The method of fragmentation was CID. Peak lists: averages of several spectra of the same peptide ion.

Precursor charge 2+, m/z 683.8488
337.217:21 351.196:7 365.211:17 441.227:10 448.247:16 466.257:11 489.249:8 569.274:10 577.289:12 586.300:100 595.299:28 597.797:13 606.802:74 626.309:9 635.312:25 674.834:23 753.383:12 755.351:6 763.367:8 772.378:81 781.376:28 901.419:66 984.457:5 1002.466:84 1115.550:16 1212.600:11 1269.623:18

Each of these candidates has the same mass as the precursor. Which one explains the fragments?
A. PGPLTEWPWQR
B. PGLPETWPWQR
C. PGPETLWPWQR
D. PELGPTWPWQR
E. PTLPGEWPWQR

A = PGPLTEWPWQR. Compare the matched b and y ions: 14 for A, 11 for B, 10 for C, 7 for D and 9 for E.

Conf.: 0.99
Matched peaks: 489.249 y3, 586.300 y4, 772.378 y5, 901.419 y6, 1002.466 y7, 1115.550 y8, 1212.600 y9, 606.802 y9^2, 1269.623 y10, 635.312 y10^2, 365.211 b4, 466.257 b5, 595.299 b6, 781.376 b7, 569.274 y4-NH3, 755.351 y5-NH3, 984.457 y7-H2O, 597.797 y9-H2O^2, 626.309 y10-H2O^2, 448.247 b5-H2O, 577.289 b6-H2O, 763.367 b7-H2O, 337.217 a4, 753.383 a7, 674.834 precursor-H2O^2, 441.227 internal-PLTE